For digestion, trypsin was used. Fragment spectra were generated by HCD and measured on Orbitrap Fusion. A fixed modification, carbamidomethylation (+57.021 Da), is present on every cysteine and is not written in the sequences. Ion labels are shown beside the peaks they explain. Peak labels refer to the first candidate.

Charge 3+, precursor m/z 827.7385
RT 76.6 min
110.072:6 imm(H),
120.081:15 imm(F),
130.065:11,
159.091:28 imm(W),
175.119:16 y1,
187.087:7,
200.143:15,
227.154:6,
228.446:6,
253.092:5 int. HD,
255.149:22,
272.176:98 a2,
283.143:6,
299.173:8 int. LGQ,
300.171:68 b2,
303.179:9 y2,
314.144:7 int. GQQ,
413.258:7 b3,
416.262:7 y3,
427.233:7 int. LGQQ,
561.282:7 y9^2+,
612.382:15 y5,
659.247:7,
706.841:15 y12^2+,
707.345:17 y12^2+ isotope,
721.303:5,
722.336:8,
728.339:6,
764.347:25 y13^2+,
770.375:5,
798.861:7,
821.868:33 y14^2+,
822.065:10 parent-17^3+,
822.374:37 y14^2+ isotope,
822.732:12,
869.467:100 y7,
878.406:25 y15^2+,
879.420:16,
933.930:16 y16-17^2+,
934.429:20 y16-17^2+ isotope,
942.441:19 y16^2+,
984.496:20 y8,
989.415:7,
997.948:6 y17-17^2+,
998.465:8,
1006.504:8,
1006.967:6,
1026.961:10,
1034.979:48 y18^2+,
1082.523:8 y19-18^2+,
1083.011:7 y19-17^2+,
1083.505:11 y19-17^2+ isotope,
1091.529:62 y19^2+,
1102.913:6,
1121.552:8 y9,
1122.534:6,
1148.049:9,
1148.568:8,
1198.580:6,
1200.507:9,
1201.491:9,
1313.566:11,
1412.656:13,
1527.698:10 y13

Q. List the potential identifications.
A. WLLGQQLDDGSFHDPCPVIQR (prob. 99%)